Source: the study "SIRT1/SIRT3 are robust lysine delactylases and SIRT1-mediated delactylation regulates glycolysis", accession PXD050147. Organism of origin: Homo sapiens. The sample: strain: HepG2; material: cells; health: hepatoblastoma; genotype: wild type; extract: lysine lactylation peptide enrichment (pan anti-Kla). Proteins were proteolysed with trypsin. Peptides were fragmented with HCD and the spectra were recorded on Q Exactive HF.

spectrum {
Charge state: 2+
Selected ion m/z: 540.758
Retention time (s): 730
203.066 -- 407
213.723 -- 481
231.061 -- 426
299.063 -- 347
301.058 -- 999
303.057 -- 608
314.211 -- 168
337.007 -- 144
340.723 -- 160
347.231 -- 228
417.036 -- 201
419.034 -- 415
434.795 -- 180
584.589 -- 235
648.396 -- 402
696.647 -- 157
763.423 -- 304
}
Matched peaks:
347.231: y2
648.396: y5
763.423: y6
231.061: b2
203.066: a2
Candidate peptides: {"DDSDSTLK(+72.02)K": 0.90}
Mods: lactylation on K8; Formula: C43H73N11O21; Monoisotopic mass: 1079.4982 Da; Intensity explained: 30%; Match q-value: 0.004; Protein match: Symplekin (SYMPK, Q92797); Observed mass: 1079.501 Da; Order not shown by the fragments: S5-L7, K8-K9